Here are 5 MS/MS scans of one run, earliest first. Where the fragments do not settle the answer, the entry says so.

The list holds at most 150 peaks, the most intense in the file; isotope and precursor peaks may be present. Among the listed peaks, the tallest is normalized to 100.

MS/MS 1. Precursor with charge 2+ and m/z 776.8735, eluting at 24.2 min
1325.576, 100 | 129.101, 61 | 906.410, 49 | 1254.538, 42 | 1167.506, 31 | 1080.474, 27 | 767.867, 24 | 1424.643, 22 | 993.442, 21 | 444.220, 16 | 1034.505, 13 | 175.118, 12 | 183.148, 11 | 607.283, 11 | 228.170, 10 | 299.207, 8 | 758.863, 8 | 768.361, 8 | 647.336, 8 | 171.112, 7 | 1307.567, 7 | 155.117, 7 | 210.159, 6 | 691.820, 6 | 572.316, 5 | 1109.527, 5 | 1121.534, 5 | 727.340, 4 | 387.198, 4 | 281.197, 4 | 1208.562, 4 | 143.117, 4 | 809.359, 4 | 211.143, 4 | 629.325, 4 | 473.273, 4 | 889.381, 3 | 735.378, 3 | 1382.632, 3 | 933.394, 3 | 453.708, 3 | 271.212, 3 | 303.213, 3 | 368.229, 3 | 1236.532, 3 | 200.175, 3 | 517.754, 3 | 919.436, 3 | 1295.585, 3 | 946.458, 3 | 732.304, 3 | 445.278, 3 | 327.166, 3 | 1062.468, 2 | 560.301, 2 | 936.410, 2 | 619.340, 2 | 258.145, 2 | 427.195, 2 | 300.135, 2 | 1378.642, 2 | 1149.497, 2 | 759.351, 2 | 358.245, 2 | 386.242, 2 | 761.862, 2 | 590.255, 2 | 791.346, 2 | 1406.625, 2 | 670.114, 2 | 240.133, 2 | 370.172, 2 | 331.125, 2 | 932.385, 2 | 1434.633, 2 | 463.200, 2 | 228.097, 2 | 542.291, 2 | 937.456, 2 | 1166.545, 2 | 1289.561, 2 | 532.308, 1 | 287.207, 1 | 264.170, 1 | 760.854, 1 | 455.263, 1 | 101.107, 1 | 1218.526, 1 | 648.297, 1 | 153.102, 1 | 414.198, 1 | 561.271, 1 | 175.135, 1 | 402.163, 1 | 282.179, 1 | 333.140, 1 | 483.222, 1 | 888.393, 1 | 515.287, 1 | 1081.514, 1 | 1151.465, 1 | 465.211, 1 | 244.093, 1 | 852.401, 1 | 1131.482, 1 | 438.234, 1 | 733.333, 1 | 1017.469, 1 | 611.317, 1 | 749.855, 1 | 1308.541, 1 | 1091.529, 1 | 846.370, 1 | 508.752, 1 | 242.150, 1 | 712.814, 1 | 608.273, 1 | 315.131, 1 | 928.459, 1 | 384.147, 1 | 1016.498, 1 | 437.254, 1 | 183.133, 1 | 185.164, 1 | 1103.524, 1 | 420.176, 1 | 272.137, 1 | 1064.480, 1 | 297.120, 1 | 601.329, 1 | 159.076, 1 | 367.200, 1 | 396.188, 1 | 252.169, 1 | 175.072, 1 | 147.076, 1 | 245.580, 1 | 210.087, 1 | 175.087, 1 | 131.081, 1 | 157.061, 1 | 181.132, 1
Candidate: KVASSSSPW[Oxidation]YGPDR, probability 0.75
Annotation: y1+ = 175.118; y3+ = 387.198; y4+ = 444.220; y5+ = 607.283; y6+ = 809.359; y7+ = 906.410; y7++ = 453.708; y8+ = 993.442; y9+ = 1080.474; y10+ = 1167.506; y11+ = 1254.538; y12+ = 1325.576; y13+ = 1424.643; b2+ = 228.170; b3+ = 299.207; b4+ = 386.242; b5+ = 473.273; b6+ = 560.301; b7+ = 647.336; b9+ = 946.458; b10+ = 1109.527; b11+ = 1166.545; y2-H2O+ = 272.137; y3-NH3+ = 370.172; y4-NH3+ = 427.195; y5-NH3+ = 590.255; y6-H2O+ = 791.346; y7-H2O+ = 888.393; y7-NH3+ = 889.381; y9-H2O+ = 1062.468; y10-H2O+ = 1149.497; y11-H2O+ = 1236.532; y12-H2O+ = 1307.567; y12-NH3+ = 1308.541; y13-H2O+ = 1406.625; b2-H2O+ = 210.159; b2-NH3+ = 211.143; b3-H2O+ = 281.197; b3-NH3+ = 282.179; b4-H2O+ = 368.229; b5-H2O+ = 455.263; b6-H2O+ = 542.291; b7-H2O+ = 629.325; b9-H2O+ = 928.459; a1+ = 101.107; a2+ = 200.175; a3+ = 271.212; a4+ = 358.245; a5+ = 445.278; a6+ = 532.308; a7+ = 619.340; p-H2O++ = 767.867; int(AS-CO) = 131.081; int(VA-CO) = 143.117; int(SS-CO) = 147.076; int(SS-H2O) = 157.061; int(AS) = 159.076; int(VA) = 171.112; int(SS) = 175.072; int(VAS-H2O) = 240.133; int(VAS) = 258.145; int(PW[Oxidation]) = 300.135; int(ASSS) = 333.140; int(PW[Oxidation]Y) = 463.200; int(PW[Oxidation]YGPD) = 732.304

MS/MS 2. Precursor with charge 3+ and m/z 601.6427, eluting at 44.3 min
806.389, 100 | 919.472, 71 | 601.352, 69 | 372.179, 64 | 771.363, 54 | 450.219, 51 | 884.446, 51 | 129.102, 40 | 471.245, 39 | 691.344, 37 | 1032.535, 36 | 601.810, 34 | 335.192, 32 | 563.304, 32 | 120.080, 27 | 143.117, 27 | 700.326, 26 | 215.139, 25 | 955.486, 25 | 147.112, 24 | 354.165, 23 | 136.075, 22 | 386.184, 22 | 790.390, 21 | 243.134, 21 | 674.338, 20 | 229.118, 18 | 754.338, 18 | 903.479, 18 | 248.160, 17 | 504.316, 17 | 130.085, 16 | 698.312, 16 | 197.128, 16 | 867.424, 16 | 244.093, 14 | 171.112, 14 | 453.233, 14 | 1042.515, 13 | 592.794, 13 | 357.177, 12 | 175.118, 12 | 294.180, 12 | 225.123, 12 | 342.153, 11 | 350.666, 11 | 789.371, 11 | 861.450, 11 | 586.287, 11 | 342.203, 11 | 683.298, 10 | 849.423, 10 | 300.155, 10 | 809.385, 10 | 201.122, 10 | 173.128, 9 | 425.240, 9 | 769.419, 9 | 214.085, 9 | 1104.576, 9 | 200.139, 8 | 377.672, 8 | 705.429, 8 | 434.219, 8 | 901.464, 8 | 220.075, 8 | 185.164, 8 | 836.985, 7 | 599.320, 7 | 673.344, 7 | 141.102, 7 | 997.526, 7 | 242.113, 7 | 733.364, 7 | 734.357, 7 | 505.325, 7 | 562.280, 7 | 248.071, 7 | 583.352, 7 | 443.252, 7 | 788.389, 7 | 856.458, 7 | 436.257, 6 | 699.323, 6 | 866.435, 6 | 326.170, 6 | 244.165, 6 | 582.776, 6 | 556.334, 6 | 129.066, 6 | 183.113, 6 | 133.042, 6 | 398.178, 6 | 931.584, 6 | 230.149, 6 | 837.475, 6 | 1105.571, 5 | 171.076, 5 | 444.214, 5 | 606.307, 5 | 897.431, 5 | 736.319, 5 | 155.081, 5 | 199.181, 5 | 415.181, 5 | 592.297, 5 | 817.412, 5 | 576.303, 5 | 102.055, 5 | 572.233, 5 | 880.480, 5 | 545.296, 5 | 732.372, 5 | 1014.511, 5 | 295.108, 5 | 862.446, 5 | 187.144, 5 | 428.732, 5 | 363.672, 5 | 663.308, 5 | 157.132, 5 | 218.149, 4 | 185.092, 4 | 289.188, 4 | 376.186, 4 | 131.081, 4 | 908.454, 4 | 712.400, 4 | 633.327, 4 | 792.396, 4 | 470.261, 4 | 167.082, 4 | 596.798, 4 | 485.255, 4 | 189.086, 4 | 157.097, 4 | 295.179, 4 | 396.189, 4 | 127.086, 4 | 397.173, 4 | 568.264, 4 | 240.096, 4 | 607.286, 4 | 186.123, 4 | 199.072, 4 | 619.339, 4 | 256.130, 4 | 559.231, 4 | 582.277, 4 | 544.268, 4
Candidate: AKEEQNALIDQLN[Deamidated]STK, probability 0.99
Modified residues: deamidation on N13
Error: +0.3 ppm
Intensity explained: 40%
Annotation: y1+ = 147.112; y2+ = 248.160; y3+ = 335.192; y4+ = 450.219; y5+ = 563.304; y7+ = 806.389; y8+ = 919.472; y15++ = 866.435; b2+ = 200.139; b5+ = 586.287; b6+ = 700.326; b6++ = 350.666; b7+ = 771.363; b7++ = 386.184; b8+ = 884.446; b9+ = 997.526; y1-H2O+ = 129.102; y1-NH3+ = 130.085; y2-H2O+ = 230.149; y5-H2O+ = 545.296; y6-NH3+ = 674.338; y8-H2O+ = 901.464; b2-NH3+ = 183.113; b6-NH3+ = 683.298; b6-NH3++ = 342.153; b7-NH3+ = 754.338; b7-NH3++ = 377.672; b8-NH3+ = 867.424; int(ST-H2O) = 171.076; int(ST) = 189.086; int(ID-CO) = 201.122; int(ID) = 229.118; int(DQ) = 244.093; int(LID) = 342.203; int(IDQ) = 357.177; int(LIDQ) = 470.261; Imm-E = 102.055

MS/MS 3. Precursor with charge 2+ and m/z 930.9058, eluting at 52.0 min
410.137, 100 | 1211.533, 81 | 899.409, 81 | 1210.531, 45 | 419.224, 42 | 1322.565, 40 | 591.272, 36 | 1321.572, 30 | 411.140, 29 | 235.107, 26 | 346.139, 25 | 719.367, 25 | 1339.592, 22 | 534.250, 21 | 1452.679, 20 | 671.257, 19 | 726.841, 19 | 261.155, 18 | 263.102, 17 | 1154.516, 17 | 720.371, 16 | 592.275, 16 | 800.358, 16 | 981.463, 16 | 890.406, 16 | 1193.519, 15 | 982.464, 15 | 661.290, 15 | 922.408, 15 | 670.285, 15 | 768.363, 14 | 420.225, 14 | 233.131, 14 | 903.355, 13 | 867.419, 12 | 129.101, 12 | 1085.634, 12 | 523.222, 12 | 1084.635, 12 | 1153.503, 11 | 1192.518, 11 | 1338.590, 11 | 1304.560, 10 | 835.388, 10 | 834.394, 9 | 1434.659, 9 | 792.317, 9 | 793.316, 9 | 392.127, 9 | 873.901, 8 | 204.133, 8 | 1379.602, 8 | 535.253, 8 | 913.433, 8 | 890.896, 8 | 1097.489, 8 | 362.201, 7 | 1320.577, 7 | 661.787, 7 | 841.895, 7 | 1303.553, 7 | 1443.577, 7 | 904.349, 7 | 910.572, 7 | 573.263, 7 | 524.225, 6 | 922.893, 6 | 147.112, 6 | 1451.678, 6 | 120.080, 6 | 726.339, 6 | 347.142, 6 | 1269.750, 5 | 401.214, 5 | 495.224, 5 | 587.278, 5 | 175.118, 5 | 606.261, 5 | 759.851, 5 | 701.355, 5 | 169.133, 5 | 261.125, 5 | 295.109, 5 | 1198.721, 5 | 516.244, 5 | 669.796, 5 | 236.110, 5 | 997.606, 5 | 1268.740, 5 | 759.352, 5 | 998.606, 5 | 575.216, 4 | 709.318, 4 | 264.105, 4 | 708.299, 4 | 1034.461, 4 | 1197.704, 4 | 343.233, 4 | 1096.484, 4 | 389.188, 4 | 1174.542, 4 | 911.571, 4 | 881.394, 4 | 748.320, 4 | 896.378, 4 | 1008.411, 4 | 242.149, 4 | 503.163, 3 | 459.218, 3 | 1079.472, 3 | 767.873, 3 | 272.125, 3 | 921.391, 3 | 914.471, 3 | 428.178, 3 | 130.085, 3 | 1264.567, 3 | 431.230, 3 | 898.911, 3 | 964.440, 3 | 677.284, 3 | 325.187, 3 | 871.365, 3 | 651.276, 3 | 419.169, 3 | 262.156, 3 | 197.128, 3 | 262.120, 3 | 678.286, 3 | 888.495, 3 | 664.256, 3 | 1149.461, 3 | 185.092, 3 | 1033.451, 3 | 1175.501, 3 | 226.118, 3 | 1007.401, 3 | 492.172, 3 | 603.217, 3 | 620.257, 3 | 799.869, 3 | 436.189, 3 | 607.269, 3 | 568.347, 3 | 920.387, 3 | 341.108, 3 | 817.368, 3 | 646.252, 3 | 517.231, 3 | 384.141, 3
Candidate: DFM[Oxidation]IQGGDFDKGN[Deamidated]GTGGK, probability 0.99
Modified residues: oxidation on M3 and deamidation on N13
Error: -1.4 ppm
Intensity explained: 55%
Annotation: y1+ = 147.112; y2+ = 204.133; y3+ = 261.155; y4+ = 362.201; y5+ = 419.224; y6+ = 534.250; y7+ = 591.272; y8+ = 719.367; y9+ = 834.394; y10+ = 981.463; y11+ = 1096.484; y12+ = 1153.503; y13+ = 1210.531; y14+ = 1338.590; y14++ = 669.796; y15+ = 1451.678; y15++ = 726.339; b2+ = 263.102; b3+ = 410.137; b4+ = 523.222; b5+ = 651.276; b6+ = 708.299; y1-H2O+ = 129.101; y1-NH3+ = 130.085; y5-H2O+ = 401.214; y6-H2O+ = 516.244; y7-H2O+ = 573.263; y8-H2O+ = 701.355; y9-NH3+ = 817.368; y10-NH3+ = 964.440; y11-NH3+ = 1079.472; y13-H2O+ = 1192.518; y14-H2O+ = 1320.577; y14-NH3+ = 1321.572; y14-NH3++ = 661.290; y15-NH3+ = 1434.659; b3-CH4SO+ = 346.139; b3-H2O+ = 392.127; b5-CH4SO+ = 587.278; b15-NH3++ = 792.317; a2+ = 235.107; a4+ = 495.224; p-CH4SO++ = 898.911; int(M[Oxidation]I-CO) = 233.131; int(IQ) = 242.149; int(M[Oxidation]I) = 261.125; int(FM[Oxidation]) = 295.109; Imm-F = 120.080; a2+ isotope = 236.110; y3+ isotope = 262.156; b2+ isotope = 264.105; b3-CH4SO+ isotope = 347.142; b3+ isotope = 411.140; y5+ isotope = 420.225; b4+ isotope = 524.225; y6+ isotope = 535.253; y7+ isotope = 592.275; y14-NH3++ isotope = 661.787; y8+ isotope = 720.371; y10+ isotope = 982.464; y13-H2O+ isotope = 1193.519; y14-NH3+ isotope = 1322.565

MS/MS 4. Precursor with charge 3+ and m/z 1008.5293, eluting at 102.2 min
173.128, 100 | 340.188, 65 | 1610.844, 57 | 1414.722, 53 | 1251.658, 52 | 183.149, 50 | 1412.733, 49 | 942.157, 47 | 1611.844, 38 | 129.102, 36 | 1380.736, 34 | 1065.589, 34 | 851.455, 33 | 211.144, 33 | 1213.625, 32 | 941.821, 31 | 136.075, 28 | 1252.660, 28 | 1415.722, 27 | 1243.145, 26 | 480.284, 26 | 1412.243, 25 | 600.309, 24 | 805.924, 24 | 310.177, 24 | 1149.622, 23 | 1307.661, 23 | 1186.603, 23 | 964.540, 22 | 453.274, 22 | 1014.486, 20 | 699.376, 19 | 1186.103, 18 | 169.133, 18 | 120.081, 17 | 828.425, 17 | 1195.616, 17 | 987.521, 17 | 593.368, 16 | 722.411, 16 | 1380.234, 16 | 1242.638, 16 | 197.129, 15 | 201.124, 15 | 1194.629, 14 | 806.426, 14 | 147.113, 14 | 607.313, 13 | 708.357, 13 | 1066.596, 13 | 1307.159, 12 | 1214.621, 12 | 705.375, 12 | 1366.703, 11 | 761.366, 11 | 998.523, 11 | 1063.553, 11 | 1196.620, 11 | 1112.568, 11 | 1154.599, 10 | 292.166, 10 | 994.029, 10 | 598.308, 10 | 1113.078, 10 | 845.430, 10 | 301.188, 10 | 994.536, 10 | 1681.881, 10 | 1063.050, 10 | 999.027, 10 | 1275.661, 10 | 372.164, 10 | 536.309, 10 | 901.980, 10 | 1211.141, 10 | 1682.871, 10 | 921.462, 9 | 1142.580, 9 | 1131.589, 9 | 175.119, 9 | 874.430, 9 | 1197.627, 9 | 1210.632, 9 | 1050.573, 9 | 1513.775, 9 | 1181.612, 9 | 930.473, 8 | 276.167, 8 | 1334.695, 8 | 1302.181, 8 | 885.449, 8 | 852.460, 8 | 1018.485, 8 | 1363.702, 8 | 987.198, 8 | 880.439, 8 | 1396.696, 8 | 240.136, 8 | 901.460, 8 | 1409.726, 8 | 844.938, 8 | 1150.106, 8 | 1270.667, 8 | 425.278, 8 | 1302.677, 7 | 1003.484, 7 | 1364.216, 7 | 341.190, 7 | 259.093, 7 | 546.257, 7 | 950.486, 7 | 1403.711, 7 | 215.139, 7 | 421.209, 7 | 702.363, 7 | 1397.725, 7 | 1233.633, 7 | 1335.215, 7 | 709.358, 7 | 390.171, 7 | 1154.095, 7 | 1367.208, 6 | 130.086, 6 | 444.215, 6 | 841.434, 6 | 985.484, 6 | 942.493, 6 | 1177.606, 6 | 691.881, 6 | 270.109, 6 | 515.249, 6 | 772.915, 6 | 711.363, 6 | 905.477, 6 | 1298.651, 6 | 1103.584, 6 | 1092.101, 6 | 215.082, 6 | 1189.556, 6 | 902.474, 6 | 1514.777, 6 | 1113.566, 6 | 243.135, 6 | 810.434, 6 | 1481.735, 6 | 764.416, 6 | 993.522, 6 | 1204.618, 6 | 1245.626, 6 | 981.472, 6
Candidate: TVPLEIM[Oxidation]VEGEKAPVYGETLEELGLYK, probability 0.90
Modified residues: oxidation on M7
Error: +6.6 ppm
Intensity explained: 67%
Annotation: y1+ = 147.113; y2+ = 310.177; y4+ = 480.284; y5+ = 593.368; y6+ = 722.411; y7+ = 851.455; y8+ = 964.540; y9+ = 1065.589; y10+ = 1194.629; y11+ = 1251.658; y12+ = 1414.722; y13+ = 1513.775; y14+ = 1610.844; y14++ = 805.924; y15+ = 1681.881; y15++ = 841.434; y18++ = 998.523; y19++ = 1063.050; y20++ = 1112.568; y21++ = 1186.103; y22++ = 1242.638; y23++ = 1307.159; y24++ = 1363.702; y25++ = 1412.243; y25+++ = 941.821; b2+ = 201.124; y1-H2O+ = 129.102; y1-NH3+ = 130.086; y2-H2O+ = 292.166; y10-NH3+ = 1177.606; y11-H2O+ = 1233.633; y20-H2O++ = 1103.584; y21-CH4SO++ = 1154.095; y22-CH4SO++ = 1210.632; y23-NH3++ = 1298.651; y25-CH4SO++ = 1380.234; y25-NH3++ = 1403.711; b13-NH3+ = 1396.696; b21-H2O++ = 1142.580; a2+ = 173.128; p-CH4SO+++ = 987.198; int(VP-CO) = 169.133; int(PL-CO) = 183.149; int(VP) = 197.129; int(PL) = 211.144; int(TL) = 215.139; int(LE) = 243.135; int(EE) = 259.093; int(PLE) = 340.188; int(EIM[Oxidation]) = 390.171; int(PLEI) = 453.274; int(PVYGE) = 546.257; int(PLEIM[Oxidation]) = 600.309; int(PLEIM[Oxidation]V) = 699.376; Imm-Y = 136.075; int(PLE) isotope = 341.190; y14++ isotope = 806.426; y7+ isotope = 852.460; y25+++ isotope = 942.157; y25+++ 2nd isotope = 942.493; y18++ isotope = 999.027; y19++ isotope = 1063.553; y9+ isotope = 1066.596; y20++ isotope = 1113.078; y21-CH4SO++ isotope = 1154.599; y21++ isotope = 1186.603; y22-CH4SO++ isotope = 1211.141; y22++ isotope = 1243.145; y11+ isotope = 1252.660; y23++ isotope = 1307.661; y24++ isotope = 1364.216; y25-CH4SO++ isotope = 1380.736; y12+ isotope = 1415.722; y13+ isotope = 1514.777; y14+ isotope = 1611.844; y15+ isotope = 1682.871

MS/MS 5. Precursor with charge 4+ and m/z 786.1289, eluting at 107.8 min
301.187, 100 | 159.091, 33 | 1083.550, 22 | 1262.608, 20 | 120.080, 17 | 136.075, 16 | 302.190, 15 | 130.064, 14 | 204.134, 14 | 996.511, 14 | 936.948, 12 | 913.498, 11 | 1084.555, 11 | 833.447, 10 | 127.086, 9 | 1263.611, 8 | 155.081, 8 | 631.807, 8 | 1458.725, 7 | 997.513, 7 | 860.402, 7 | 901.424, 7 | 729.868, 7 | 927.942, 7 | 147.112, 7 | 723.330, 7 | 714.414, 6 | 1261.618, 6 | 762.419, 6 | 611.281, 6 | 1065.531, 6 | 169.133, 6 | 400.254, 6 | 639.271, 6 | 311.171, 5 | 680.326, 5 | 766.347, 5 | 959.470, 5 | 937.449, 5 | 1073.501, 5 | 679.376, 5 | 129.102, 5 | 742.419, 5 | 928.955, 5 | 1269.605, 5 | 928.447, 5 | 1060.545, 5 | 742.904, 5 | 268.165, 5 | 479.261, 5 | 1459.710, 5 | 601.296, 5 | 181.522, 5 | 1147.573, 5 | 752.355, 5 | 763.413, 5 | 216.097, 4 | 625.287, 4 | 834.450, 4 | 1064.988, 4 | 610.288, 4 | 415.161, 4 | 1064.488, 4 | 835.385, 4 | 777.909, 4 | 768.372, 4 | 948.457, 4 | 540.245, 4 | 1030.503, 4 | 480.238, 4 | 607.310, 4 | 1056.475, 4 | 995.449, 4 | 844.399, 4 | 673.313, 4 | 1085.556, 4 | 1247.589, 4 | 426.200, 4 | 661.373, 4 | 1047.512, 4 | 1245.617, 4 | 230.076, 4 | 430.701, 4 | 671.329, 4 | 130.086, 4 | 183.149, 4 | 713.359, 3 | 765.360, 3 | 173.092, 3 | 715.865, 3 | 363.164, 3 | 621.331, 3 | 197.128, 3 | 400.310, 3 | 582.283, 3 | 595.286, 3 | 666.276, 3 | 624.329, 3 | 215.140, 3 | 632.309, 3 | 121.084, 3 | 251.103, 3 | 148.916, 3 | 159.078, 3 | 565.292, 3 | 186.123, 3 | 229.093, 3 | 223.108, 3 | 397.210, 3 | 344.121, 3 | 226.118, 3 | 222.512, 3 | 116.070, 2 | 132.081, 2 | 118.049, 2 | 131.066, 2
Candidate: GPLENLADHLSDPVNN[Deamidated]NAWSYATNFVPGK, probability 0.50 / GPLENLADHLSDPVN[Deamidated]NNAWSYATNFVPGK, probability 0.40 / GPLENLADHLSDPVNNN[Deamidated]AWSYATNFVPGK, probability 0.10
The site of the modification is ambiguous.
Annotation for the first candidate: y1+ = 147.112; y2+ = 204.134; y3+ = 301.187; y4+ = 400.254; y6+ = 661.373; y7+ = 762.419; y8+ = 833.447; y9+ = 996.511; y10+ = 1083.550; y11+ = 1269.605; b2+ = 155.081; b3+ = 268.165; b4+ = 397.210; b6+ = 624.329; b10+ = 1060.545; b11+ = 1147.573; b12+ = 1262.608; b12++ = 631.807; b13++ = 680.326; b14+ = 1458.725; b14++ = 729.868; b16++ = 844.399; b17++ = 901.424; b18++ = 936.948; b20++ = 1073.501; y1-H2O+ = 129.102; y1-NH3+ = 130.086; y2-H2O+ = 186.123; y10-H2O+ = 1065.531; b6-NH3+ = 607.310; b11-H2O++ = 565.292; b13-H2O++ = 671.329; b16-H2O++ = 835.385; b18-H2O++ = 927.942; b20-H2O++ = 1064.488; a2+ = 127.086; int(PV-CO) = 169.133; int(AT) = 173.092; int(PV) = 197.128; int(TN) = 216.097; int(SY-CO) = 223.108; int(NN[Deamidated]) = 230.076; int(SY) = 251.103; int(PVN) = 311.171; int(NN[Deamidated]N) = 344.121; int(TNF) = 363.164; int(DPVN) = 426.200; int(PVNN[Deamidated]NA) = 611.281; Imm-F = 120.080; Imm-Y = 136.075; Imm-W = 159.091; Imm-F isotope = 121.084; y3+ isotope = 302.190; b12++ isotope = 632.309; y8+ isotope = 834.450; b18-H2O++ isotope = 928.447; b18-H2O++ 2nd isotope = 928.955; b18++ isotope = 937.449; y9+ isotope = 997.513; b20-H2O++ isotope = 1064.988; y10+ isotope = 1084.555; y10+ 2nd isotope = 1085.556; b12+ isotope = 1263.611

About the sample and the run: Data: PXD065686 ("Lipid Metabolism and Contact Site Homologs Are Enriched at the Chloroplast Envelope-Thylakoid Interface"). The sample originates from Lathyrus oleraceus. Proteins were digested with trypsin. Acquisition was done on Orbitrap Eclipse.